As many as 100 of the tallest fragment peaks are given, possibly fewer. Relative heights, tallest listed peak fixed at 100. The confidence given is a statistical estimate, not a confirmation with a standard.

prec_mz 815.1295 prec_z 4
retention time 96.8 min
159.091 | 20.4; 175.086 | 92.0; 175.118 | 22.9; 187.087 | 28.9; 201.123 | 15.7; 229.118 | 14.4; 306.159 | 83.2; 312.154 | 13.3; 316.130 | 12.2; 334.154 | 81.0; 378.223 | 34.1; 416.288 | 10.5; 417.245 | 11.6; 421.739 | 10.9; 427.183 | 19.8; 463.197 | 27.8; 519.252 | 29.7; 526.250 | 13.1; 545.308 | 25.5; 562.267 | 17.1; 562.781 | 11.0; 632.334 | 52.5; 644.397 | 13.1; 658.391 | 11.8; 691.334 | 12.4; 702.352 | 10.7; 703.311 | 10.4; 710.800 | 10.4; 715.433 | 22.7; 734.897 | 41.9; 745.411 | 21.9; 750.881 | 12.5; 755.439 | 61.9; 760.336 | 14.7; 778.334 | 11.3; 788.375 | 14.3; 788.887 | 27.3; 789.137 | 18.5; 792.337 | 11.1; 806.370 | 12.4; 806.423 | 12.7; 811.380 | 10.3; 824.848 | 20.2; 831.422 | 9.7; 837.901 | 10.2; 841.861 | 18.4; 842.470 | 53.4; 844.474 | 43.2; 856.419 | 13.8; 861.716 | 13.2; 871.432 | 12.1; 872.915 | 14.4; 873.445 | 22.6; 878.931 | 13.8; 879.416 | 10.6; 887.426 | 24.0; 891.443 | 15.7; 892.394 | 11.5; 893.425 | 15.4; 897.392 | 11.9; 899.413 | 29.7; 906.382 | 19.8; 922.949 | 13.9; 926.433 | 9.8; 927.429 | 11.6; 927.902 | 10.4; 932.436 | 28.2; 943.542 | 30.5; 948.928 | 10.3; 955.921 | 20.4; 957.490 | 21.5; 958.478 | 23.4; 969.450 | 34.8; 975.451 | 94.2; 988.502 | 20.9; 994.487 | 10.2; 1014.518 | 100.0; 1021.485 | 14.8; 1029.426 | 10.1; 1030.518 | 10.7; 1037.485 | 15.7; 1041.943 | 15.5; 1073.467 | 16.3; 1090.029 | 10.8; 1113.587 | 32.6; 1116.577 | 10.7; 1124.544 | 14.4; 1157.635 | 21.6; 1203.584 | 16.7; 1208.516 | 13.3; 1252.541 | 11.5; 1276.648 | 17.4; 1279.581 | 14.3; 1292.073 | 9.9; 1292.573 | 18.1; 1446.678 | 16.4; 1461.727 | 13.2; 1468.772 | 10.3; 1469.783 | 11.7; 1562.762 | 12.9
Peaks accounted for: 159.09: immonium W, 175.12: y1, 201.12: int EV-CO, 229.12: int EV, 306.16: a2, 316.13: int WE, 334.15: b2, 378.22: y6++, 417.25: y3, 421.74: y7++, 463.20: b3, 545.31: y4, 562.27: b4, 658.39: y5, 755.44: y6, 842.47: y7, 861.72: y22+++, 878.93: y15++, 899.41: y23+++, 932.44: y24+++, 957.49: y8, 975.45: y25+++, 1014.52: y9, 1037.49: y26+++, 1090.03: y19++, 1113.59: y10, 1208.52: b20++, 1276.65: y11, 1292.07: y22++, 1292.57: y22++ isotope, 1461.73: y13, 1562.76: y14
Peptide matches: {"FWEVIC(+57.02)DEHGIDH(+57.02)TGQYVGDSPLQLER": "85%"}
Elemental formula: C143H209N39O47S
Monoisotopic mass: 3256.4884 Da
Precursor mass error: +0.2 ppm
Intensity explained: 44%
Bonds covered: 19 of 26
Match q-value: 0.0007
Order not fixed by the main ion series: C6-E8, H9-D12, G15-Q16, L25-E26

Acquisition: Sample from Arabidopsis thaliana. The proteins were cleaved with trypsin.